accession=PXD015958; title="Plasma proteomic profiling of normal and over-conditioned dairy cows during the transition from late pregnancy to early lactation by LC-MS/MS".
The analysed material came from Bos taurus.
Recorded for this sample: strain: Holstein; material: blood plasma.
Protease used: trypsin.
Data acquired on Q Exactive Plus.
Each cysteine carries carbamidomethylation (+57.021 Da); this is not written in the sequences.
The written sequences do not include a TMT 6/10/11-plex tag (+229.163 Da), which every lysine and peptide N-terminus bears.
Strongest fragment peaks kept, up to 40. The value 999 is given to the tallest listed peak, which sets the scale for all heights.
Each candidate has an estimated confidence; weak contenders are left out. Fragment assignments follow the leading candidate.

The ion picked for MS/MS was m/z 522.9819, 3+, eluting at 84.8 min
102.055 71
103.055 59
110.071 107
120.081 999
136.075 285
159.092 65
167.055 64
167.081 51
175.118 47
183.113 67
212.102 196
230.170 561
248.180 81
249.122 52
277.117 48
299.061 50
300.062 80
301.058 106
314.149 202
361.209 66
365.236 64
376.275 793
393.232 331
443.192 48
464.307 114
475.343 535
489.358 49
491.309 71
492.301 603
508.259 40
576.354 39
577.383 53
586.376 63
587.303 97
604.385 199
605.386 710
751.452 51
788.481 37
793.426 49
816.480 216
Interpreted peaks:
- y1, 376.275
- y2, 475.343
- y3, 604.385
- y4, 751.452
- b1, 393.232
- b2, 492.301
- b3, 605.386
- b5, 816.480
- y3-H2O, 586.376
- a1, 365.236
- a2, 464.307
- a5, 788.481
- internal-PN, 212.102
- internal-FE-CO, 249.122
- internal-FE, 277.117
- immonium E, 102.055
- immonium F, 120.081
- immonium Y, 136.075
- intact tag, 230.170
Candidate sequences:
1) YVLPNFEVK (confidence 0.99)
Modifications: only the fixed ones
Chemical formula: C70[13C]8H121N13[15N]2O18
Monoisotopic mass: 1565.9223 Da
Precursor error: +1.0 ppm
Cleavages seen: 7 of 8
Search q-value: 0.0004
Observed mass: 1565.924 Da
Order not fixed by the main ion series: P4-N5